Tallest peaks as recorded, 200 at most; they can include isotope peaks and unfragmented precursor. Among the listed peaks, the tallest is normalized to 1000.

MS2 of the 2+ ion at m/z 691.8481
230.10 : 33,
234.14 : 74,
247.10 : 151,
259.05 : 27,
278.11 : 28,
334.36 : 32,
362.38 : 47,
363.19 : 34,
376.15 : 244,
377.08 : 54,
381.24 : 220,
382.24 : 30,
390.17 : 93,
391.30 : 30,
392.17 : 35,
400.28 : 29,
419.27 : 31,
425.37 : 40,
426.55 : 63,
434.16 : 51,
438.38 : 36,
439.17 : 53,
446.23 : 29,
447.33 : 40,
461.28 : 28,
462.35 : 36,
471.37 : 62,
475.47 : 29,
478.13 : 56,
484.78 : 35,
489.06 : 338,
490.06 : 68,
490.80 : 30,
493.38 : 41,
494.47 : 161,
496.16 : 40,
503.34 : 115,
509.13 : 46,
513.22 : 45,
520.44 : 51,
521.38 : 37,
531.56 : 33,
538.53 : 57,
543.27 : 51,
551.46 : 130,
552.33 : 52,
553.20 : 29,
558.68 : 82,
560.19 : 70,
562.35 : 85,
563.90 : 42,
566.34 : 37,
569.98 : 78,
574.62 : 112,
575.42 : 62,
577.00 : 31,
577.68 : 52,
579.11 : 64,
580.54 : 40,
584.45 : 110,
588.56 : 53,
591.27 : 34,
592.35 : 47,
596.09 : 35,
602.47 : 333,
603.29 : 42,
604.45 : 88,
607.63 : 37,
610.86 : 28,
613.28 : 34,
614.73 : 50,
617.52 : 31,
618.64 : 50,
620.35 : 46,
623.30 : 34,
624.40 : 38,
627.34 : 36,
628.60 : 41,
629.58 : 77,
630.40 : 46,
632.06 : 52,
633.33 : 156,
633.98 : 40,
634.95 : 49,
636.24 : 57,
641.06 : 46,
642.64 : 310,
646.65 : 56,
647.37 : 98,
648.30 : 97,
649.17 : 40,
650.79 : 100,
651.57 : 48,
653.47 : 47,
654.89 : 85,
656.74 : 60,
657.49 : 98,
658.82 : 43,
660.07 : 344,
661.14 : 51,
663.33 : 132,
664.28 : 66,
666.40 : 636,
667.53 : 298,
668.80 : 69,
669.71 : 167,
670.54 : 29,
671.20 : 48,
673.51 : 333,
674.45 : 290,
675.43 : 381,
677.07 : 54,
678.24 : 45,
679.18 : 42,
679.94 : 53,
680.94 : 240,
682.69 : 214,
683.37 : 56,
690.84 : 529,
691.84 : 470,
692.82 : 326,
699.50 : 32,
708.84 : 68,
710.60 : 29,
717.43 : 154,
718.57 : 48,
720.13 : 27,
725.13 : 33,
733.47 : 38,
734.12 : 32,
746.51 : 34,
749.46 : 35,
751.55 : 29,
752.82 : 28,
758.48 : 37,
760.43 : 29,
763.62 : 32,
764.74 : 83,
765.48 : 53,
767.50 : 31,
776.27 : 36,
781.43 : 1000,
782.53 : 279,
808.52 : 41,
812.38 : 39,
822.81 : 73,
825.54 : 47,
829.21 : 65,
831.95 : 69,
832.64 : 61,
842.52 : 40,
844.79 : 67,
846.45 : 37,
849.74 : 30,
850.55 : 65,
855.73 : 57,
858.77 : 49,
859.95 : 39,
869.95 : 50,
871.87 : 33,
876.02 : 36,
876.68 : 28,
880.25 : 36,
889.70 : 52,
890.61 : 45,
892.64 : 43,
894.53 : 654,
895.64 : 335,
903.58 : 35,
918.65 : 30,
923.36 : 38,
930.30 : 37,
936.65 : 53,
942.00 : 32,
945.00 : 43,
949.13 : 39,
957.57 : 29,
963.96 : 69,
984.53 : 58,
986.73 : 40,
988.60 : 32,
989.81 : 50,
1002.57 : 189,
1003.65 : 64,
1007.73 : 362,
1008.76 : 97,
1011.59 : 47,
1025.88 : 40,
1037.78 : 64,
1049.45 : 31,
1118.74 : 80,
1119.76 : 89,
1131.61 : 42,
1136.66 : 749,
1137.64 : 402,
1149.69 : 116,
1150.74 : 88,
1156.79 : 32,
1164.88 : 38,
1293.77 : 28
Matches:
- VM[Oxidation]ELLDN[Deamidated]GIFSK [98%]
Modifications: oxidation on M2 and deamidation on N7; Formula: C61H99N13O21S; Theoretical neutral mass: 1381.6799 Da; Source protein: ATP-dependent helicase/nuclease subunit A (addA, A0A1M5ZV60); Precursor neutral mass: 1381.682 Da; Order not fixed by the main ion series: S11-K12
Ion assignments: 781.43 y7; 1136.66 y10; 894.53 y8; 666.40 y6; 1137.64 y10 isotope; 1007.73 y9; 895.64 y8 isotope; 602.47 b5; 642.64 y11^2; 667.53 y6 isotope; 782.53 y7 isotope; 376.15 b3; 381.24 y3; 1002.57 b9; 494.47 y4; 633.33 y11-H2O^2; 717.43 b6; 247.10 b2; 551.46 y5; 1149.69 b10; 584.45 b5-H2O; 1008.76 y9 isotope; 1150.74 b10 isotope; 234.14 y2; 1003.65 b9 isotope; 984.53 b9-H2O; 377.08 b3 isotope; 552.33 y5 isotope; 718.57 b6 isotope; 603.29 b5 isotope; 1131.61 b10-H2O; 382.24 y3 isotope; 461.28 a4

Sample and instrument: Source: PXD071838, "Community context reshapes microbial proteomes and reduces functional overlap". The digesting enzyme was trypsin. Tandem mass spectra were obtained by CID. Expect fragment mass errors of up to 0.5 m/z.